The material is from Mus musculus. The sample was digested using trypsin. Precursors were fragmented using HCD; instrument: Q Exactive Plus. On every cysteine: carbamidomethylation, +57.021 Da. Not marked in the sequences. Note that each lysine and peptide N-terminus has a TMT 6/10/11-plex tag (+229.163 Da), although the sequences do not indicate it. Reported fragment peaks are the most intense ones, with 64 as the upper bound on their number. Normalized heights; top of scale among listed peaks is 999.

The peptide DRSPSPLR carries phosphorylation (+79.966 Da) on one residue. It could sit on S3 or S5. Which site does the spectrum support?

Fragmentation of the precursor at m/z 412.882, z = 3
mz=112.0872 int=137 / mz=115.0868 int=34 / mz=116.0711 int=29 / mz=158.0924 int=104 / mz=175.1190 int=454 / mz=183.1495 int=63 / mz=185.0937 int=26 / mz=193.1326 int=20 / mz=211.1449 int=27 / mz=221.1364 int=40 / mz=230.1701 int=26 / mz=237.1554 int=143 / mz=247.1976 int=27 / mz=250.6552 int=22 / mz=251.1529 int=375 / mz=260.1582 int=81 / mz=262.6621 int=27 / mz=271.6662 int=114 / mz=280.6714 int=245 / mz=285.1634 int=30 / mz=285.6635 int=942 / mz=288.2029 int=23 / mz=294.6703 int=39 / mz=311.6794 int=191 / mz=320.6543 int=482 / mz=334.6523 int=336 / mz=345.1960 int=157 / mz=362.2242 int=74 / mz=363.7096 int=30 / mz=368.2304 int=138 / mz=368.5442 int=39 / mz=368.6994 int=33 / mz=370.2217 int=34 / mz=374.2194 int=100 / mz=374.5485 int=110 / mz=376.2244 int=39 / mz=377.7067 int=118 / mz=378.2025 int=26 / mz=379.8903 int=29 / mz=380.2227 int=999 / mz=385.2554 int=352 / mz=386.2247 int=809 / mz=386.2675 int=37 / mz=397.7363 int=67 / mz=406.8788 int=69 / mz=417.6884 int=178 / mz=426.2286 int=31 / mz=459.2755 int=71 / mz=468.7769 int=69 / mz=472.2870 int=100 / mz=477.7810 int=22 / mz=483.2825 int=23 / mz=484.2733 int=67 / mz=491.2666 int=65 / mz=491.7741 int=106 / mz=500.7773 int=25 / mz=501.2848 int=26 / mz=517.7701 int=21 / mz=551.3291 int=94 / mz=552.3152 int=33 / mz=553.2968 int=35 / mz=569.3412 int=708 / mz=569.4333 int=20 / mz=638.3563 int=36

Result: site S3, DRS[Phospho]PSPLR. The evidence from b3++ at 334.6523, y4 at 472.2870 and y5 at 569.3412 fits S3 and not S5.

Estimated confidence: 99%
Peak annotations: imm R-NH3 112.0872 | y1-NH3 158.0924 | y1 175.1190 | int(PL-CO) 183.1495 | int(PS) 185.0937 | y3++ 193.1326 | int(PL) 211.1449 | whole tag 230.1701 | b2++ 251.1529 | b3-H3PO4++ 285.6635 | y2 288.2029 | b3++ 334.6523 | b1 345.1960 | y3-NH3 368.2304 | b5-H3PO4++ 377.7067 | p-H3PO4+++ 380.2227 | y3 385.2554 | y7-H3PO4++ 397.7363 | p-H2O+++ 406.8788 | b5-H2O++ 417.6884 | b6-H3PO4++ 426.2286 | y4 472.2870 | b2-NH3 484.2733 | y5-H2O 551.3291 | y5-NH3 552.3152 | y5 569.3412 | y6-H3PO4 638.3563